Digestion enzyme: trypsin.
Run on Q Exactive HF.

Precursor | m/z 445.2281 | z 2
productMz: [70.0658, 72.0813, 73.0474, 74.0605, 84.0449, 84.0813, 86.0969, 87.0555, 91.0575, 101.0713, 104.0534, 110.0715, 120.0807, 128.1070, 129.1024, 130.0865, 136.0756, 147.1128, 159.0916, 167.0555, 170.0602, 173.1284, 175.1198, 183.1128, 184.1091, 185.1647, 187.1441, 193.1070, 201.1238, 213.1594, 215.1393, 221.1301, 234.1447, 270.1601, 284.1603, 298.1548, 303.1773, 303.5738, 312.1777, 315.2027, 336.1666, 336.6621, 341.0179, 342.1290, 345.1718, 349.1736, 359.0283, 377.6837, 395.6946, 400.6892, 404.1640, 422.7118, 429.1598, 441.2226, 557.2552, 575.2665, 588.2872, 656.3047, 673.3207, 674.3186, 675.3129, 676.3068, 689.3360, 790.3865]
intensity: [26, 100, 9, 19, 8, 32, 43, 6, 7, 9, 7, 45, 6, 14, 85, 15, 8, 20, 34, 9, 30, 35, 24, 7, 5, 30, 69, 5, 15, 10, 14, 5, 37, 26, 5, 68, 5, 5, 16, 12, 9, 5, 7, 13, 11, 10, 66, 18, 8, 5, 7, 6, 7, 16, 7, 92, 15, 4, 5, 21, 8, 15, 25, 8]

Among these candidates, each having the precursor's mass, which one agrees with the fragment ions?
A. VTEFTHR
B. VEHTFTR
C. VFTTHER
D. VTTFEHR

The answer is D. b and y ions matched in the spectrum: 7 for A, 3 for B, 4 for C and 9 for D.

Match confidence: secure
Ion assignments: 175.1198 y1, 312.1777 y2, 441.2226 y3, 588.2872 y4, 689.3360 y5, 345.1718 y5^2, 790.3865 y6, 395.6946 y6^2, 201.1238 b2, 336.1666 y5-18^2, 336.6621 y5-17^2, 183.1128 b2-18, 284.1603 b3-18, 349.1736 b6-18^2, 173.1284 a2, 72.0813 Imm-V, 74.0605 Imm-T, 84.0449 Imm-E-18, 110.0715 Imm-H, 120.0807 Imm-F